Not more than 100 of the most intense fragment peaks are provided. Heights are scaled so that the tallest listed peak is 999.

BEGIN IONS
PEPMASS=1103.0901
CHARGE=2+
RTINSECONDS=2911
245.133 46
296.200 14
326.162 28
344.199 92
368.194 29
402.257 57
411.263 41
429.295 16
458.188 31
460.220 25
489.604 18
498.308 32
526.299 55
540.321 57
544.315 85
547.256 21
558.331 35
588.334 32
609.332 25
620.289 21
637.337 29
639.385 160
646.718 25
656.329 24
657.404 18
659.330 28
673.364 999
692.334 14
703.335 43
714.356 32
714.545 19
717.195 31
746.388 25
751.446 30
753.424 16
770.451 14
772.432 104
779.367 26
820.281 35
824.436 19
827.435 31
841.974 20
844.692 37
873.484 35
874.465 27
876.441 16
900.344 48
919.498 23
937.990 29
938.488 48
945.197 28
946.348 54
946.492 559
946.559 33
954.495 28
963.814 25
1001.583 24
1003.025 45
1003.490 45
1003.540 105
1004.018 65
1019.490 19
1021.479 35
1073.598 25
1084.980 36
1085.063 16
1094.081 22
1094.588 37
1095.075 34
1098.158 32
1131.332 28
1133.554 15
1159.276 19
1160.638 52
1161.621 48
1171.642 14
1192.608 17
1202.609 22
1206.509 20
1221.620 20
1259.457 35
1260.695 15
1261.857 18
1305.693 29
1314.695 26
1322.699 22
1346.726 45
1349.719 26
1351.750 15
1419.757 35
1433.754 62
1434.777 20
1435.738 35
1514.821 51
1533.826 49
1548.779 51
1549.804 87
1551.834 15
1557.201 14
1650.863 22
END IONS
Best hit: ISLPFVN(deam)SSVSSLTVPSSNIR - leaning
Neutral mass: 2204.166 Da
Annotated peaks: 296.20 [b3-H2O], 344.20 [int PFV], 411.26 [b4], 540.32 [b5-H2O], 558.33 [b5], 639.39 [b6-H2O], 656.33 [y6-NH3], 657.40 [b6], 673.36 [y6], 772.43 [b7], 824.44 [y16 2+], 873.48 [y8], 937.99 [y18-NH3 2+], 938.49 [y18-NH3 2+ isotope], 946.49 [b9], 1003.03 [y19 2+], 1073.60 [y10], 1094.08 [precursor-H2O 2+], 1094.59 [precursor-NH3 2+], 1160.64 [y11], 1202.61 [b12-NH3], 1314.70 [b13-H2O], 1346.73 [y13], 1433.75 [b14], 1514.82 [b15-H2O], 1548.78 [y15]

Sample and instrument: Species sampled: Ovis aries. The proteins underwent trypsin digestion. The instrument in this experiment was timsTOF Pro.